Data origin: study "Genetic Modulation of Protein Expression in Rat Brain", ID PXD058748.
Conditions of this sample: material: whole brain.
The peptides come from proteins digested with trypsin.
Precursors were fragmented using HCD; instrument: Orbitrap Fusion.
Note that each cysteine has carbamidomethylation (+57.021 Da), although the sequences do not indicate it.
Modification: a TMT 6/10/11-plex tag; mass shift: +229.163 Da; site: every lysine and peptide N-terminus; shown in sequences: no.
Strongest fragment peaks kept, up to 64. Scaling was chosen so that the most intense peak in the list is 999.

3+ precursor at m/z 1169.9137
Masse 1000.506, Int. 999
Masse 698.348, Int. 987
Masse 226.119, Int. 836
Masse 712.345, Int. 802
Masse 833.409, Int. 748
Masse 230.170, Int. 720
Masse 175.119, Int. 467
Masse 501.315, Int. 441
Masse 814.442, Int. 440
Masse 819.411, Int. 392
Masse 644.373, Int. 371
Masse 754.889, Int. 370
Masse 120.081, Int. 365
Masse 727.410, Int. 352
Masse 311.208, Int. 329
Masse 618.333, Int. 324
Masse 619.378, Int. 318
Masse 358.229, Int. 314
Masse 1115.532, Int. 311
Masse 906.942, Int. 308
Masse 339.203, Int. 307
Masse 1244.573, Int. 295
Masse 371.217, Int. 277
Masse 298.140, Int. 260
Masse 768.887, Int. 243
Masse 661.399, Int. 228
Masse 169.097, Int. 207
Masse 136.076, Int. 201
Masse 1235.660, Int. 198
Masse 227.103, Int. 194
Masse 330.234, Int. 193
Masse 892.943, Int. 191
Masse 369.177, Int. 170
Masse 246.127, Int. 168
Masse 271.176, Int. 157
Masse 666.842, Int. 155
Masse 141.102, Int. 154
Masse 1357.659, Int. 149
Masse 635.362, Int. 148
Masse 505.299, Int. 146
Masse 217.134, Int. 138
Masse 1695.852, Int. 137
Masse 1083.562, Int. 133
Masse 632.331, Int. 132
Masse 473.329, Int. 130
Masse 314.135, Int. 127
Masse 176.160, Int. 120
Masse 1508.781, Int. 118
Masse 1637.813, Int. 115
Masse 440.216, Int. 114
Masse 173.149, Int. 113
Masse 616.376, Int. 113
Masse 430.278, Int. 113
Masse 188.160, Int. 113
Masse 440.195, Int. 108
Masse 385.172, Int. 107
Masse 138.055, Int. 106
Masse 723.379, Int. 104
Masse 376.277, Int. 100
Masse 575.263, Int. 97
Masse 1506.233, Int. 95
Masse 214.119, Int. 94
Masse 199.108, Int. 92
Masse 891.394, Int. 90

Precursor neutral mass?
Applying (m/z − 1.00728) × 3 yields 3506.719 Da.

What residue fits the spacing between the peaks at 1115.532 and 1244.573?
The gap equals 129.041 and corresponds to glutamate (E), which has a residue mass of 129.043.

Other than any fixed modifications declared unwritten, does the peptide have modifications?
No, there is none to report.

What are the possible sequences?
{"QFRPPMGGYCLEFPAGLIEDGESPEAAALR": "99%"}

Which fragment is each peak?
imm F = 120.081; imm Y = 136.076; PA-CO internal = 141.102; PA internal = 169.097; y1 = 175.119; PE-CO internal = 199.108; AAA internal = 214.119; PAG internal = 226.119; PE internal = 227.103; intact tag = 230.170; y2-NH3 = 271.176; PEA internal = 298.140; ESP internal = 314.135; a1 = 330.234; PAGL internal = 339.203; b1 = 358.229; PEAA internal = 369.177; b4-NH3^2 = 371.217; SPEA internal = 385.172; y4 = 430.278; PPMGG internal = 440.195; PEAAA internal = 440.216; y5 = 501.315; b2 = 505.299; b9^2 = 632.331; b3-NH3 = 644.373; b3 = 661.399; b10^2 = 712.345; y7 = 727.410; b11^2 = 768.887; y8 = 814.442; b12^2 = 833.409; b13^2 = 906.942; y10 = 1000.506; b8-NH3 = 1083.562; y11 = 1115.532; y12 = 1244.573; y13 = 1357.659; y17 = 1695.852

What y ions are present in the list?
y1, y4, y5, y7, y8, y10, y11, y12, y13 and y17.